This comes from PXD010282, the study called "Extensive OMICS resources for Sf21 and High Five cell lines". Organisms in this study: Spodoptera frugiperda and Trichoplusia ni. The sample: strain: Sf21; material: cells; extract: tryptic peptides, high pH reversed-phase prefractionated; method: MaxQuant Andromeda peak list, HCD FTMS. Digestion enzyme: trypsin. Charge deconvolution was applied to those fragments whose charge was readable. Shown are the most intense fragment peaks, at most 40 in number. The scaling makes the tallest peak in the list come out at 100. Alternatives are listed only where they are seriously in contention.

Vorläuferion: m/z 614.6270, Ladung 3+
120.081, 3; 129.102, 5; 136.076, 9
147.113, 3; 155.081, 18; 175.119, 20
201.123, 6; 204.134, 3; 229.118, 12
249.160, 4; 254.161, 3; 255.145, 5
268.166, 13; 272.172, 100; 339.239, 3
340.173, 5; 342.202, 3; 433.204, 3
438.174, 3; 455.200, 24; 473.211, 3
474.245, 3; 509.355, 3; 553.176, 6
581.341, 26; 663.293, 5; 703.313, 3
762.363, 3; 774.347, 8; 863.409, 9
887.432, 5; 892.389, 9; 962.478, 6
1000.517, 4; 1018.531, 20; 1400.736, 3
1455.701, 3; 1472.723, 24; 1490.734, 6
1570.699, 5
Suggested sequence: RNS[+79.9663]DPAPGDVRPLDPR [90%]
PTMs: phosphorylation on S3
Theoretical neutral mass: 1840.8581 Da
Error: +0.6 ppm
Explained intensity: 60%
Observed mass: 1840.859 Da
Residues whose order the peaks leave open: R1-D4, P5-G8, D9-D14
Fragment matches: y1 at 175.12, y2 at 272.17, b4 at 553.18, b8^2 at 438.17, b14 at 1570.70, y2-H2O at 254.16, y2-NH3 at 255.15, b3-H3PO4 at 340.17, b4-H3PO4 at 455.20, b9-H3PO4 at 892.39, b14-H3PO4 at 1472.72, int(PG) at 155.08, int(LD-CO) at 201.12, int(LD) at 229.12